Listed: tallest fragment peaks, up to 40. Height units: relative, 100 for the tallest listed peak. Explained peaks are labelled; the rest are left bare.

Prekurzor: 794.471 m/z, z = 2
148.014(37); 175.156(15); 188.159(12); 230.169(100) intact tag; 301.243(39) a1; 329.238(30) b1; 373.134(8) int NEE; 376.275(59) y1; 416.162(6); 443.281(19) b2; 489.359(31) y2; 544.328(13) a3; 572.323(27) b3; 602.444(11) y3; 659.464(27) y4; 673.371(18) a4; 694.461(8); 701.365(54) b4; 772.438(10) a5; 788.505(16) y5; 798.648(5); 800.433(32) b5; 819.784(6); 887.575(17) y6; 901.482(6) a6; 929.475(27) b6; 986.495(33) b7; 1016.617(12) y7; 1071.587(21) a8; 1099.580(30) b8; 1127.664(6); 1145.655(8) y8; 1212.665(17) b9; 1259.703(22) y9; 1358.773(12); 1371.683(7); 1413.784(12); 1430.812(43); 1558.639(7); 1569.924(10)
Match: (tmt)-VNEEVEGLIK(tmt)
Estimated confidence: very high
Modifications: a TMT 6/10/11-plex tag on the N-terminus and a TMT 6/10/11-plex tag on K10
Molecular formula: C65[13C]8H124N14[15N]2O22
Calculated monoisotopic mass: 1586.9285 Da
Share of listed intensity explained: 79%
Bond coverage: 9 of 9
Source protein: Nesprin-2 (Syne2, Q6ZWQ0)
Protein positions: 727-736
Organism: Mus musculus
Precursor neutral mass: 1586.927 Da
Order taken from the database: none

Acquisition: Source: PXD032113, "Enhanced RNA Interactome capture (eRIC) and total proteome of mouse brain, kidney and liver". The biological source of the sample is Mus musculus. Sample details: strain: C57BL/6J; genotype: wild type. Proteins were subjected to digestion with trypsin. For these measurements the instrument was Orbitrap Fusion Lumos.